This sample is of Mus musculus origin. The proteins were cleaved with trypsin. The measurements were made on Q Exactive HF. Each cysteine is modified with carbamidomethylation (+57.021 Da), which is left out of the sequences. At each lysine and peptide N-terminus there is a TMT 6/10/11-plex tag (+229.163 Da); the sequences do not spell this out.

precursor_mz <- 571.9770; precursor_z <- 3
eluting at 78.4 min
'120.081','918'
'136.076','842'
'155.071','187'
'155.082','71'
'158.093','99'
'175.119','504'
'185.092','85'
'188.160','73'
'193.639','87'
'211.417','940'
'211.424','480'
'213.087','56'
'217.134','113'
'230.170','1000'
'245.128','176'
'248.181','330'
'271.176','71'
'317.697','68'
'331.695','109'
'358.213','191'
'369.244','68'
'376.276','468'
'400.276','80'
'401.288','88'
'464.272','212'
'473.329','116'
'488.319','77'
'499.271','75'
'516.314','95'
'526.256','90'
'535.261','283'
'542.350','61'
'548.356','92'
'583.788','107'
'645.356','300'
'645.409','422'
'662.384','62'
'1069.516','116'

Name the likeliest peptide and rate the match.
RFEYEDPFLIR
Match confidence: very strong, 99%

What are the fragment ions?
120.081 (Imm-F), 136.076 (Imm-Y), 158.093 (y1-NH3), 175.119 (y1), 185.092 (internal-DP-CO), 193.639 (b1 2+), 213.087 (internal-DP), 217.134 (internal-PF-CO), 230.170 (tag ion), 245.128 (internal-PF), 271.176 (y2-NH3), 331.695 (b3 2+), 358.213 (internal-PFL), 401.288 (y3), 516.314 (b2-NH3), 526.256 (b6-H2O 2+), 535.261 (b6 2+), 548.356 (y4), 583.788 (b7 2+), 645.356 (b3-NH3), 645.409 (y5), 662.384 (b3), 1069.516 (b6)

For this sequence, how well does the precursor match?
By calculation the m/z is 571.9769, which means an error of +0.2 ppm.

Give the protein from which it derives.
Cytochrome P450 2D9 (Cyp2d9, P11714), residues 197 to 207; number of other genes with the same peptide: 1.

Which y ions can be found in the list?
y1, y3, y4 and y5.

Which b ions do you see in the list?
b1, b3, b6 and b7.